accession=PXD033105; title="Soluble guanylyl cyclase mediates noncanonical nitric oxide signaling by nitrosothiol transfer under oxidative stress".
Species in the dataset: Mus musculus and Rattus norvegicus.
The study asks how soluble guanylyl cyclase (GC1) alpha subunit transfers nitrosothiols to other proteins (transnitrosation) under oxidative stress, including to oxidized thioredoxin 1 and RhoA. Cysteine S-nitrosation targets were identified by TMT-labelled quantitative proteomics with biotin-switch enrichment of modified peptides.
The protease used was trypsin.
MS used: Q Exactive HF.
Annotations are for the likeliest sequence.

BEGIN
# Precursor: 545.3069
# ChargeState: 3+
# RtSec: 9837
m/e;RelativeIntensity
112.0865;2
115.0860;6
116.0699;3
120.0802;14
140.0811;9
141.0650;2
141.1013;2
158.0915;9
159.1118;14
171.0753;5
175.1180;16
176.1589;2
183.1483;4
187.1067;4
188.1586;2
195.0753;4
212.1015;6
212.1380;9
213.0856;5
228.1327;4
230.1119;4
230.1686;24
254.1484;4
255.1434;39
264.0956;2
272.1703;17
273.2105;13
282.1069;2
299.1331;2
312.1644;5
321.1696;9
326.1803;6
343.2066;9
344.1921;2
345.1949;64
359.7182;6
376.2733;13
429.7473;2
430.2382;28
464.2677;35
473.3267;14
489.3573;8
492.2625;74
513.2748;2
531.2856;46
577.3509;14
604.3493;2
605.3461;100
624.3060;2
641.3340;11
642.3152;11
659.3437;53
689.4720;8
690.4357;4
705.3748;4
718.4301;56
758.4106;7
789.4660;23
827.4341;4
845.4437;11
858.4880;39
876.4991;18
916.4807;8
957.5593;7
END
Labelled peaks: [(175.12, "y1+"), (272.17, "y2+"), (343.21, "y3+"), (430.24, "y4+"), (531.29, "y5+"), (659.34, "y6+"), (758.41, "y7+"), (845.44, "y8+"), (916.48, "y9+"), (345.19, "b1+"), (492.26, "b2+"), (605.35, "b3+"), (718.43, "b4+"), (789.47, "b5+"), (876.50, "b6+"), (158.09, "y1-NH3+"), (255.14, "y2-NH3+"), (326.18, "y3-NH3+"), (513.27, "y5-H2O+"), (641.33, "y6-H2O+"), (642.32, "y6-NH3+"), (321.17, "y6-H2O++"), (827.43, "y8-H2O+"), (858.49, "b6-H2O+"), (957.56, "b7-H2O+"), (464.27, "a2+"), (577.35, "a3+"), (690.44, "a4+"), (159.11, "int SV-CO"), (187.11, "int SV"), (212.10, "int QT-H2O"), (228.13, "int VQ"), (230.11, "int QT"), (112.09, "imm R-NH3"), (120.08, "imm F"), (230.17, "intact tag")]
Plausible peptides:
1. (+229.16)-DFLLASVQTSAPR | firm, 99%
PTMs: a TMT 6/10/11-plex tag on the N-terminus | Monoisotopic mass: 1632.9038 Da | Precursor mass error: -3.0 ppm | Backbone bonds with an ion: 12 of 12 | Protein: Synaptopodin-2 (Synpo2, D4A702) | Taxon: Rattus norvegicus | Measured neutral mass: 1632.899 Da | Stretches of unproven order: none